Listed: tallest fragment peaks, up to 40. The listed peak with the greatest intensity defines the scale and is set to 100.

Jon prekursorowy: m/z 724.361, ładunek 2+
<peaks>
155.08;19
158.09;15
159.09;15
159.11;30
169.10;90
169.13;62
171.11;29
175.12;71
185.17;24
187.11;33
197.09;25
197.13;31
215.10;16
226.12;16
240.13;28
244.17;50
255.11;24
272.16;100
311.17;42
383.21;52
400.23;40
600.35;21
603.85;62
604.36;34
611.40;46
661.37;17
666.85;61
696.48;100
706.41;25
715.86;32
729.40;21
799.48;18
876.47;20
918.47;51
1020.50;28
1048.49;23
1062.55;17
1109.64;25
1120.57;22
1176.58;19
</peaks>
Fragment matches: 175.12 = y1 +R, 400.23 = y4 +PGA, 600.35 = y6 +TV, 729.40 = y7 +E, 876.47 = y8 +F, 1062.55 = y9 +W, 1176.58 = y10 +N, 666.85 = y11^2 +R, 1048.49 = b8, 158.09 = y1-NH3, 383.21 = y4-NH3, 255.11 = b2-NH3, 1020.50 = a8, 715.86 = p-NH3^2, 226.12 = internal PGA, 159.09 = imm(W)
Possible peptides:
* DRNWFETVPGAR [very strong]
PTMs: none; Explained intensity: 33%; Bond coverage: 8 of 11

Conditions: The sample analysed here came from Bombyx mori. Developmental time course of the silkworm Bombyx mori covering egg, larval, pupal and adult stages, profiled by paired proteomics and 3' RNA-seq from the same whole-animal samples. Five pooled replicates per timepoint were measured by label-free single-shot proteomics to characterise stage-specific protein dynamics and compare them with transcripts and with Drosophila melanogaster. The peptides result from digestion with trypsin. Acquisition details: instrument Orbitrap Exploris 480, fragmentation HCD.